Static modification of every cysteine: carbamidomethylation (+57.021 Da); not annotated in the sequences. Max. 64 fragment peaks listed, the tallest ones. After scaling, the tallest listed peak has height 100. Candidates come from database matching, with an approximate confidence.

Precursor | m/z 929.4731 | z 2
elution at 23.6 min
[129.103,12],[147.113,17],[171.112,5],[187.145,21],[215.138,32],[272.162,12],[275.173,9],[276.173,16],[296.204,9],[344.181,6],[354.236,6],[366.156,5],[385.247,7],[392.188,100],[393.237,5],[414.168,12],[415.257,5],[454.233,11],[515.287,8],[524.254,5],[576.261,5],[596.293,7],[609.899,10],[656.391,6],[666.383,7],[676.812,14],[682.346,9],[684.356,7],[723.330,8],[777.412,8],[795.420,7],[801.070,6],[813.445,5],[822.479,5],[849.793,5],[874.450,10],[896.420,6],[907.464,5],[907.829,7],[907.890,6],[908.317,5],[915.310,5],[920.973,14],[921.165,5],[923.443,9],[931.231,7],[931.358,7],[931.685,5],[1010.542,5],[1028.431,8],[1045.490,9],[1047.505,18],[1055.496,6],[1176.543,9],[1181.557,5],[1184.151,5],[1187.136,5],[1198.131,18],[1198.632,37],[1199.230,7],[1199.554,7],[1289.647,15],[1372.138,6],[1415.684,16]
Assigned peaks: -
Candidates, best first: unknown
Neutral mass: 1856.932 Da

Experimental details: The protease used was trypsin. Fragmentation used: CID.